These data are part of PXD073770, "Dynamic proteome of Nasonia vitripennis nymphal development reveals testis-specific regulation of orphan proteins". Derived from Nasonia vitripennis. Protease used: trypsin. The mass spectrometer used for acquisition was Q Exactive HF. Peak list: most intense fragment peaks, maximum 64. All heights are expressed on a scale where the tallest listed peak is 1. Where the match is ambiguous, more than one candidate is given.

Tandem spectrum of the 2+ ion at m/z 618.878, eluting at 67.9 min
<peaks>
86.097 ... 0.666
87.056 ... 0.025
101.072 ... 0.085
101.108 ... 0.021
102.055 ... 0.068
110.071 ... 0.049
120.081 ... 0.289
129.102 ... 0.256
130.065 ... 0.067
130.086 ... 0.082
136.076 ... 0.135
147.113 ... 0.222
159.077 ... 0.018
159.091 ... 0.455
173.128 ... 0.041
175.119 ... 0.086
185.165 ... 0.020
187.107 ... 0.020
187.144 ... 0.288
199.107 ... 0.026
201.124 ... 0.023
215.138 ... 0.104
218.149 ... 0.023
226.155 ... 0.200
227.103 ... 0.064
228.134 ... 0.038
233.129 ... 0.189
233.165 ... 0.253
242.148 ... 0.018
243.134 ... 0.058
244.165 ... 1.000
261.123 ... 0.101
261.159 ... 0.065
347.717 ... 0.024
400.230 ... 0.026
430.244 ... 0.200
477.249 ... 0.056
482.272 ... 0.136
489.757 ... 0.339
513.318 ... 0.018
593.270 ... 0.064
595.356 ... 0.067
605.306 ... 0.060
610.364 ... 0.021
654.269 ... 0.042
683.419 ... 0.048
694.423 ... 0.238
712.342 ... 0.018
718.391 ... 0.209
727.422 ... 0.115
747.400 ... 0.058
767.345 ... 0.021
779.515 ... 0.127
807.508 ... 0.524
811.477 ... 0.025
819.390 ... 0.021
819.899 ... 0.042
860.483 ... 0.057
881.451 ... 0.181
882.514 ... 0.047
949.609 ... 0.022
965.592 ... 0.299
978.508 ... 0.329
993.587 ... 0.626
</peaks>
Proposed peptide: RIPDIVIWPK
Confidence: 0.99
PTMs: none; Matched intensity: 57%; Cleavages seen: 6 of 9; Residues whose order the peaks leave open: R1-D4
Peak identities:
147.113	y1
244.165	y2
430.244	y3
482.272	b4
595.356	b5
694.423	b6
347.717	b6^2
807.508	b7
993.587	b8
129.102	y1-H2O
130.086	y1-NH3
226.155	y2-H2O
779.515	a7
965.592	a8
610.364	p-NH3^2
86.097	imm. L/I
101.108	imm. K
159.091	imm. W
Another precursor seems to contribute: ELLAQGLLPQR [z=2] - y1 175.119, b2 243.134, y3 400.230, y6 683.419, y7 811.477, y8 882.514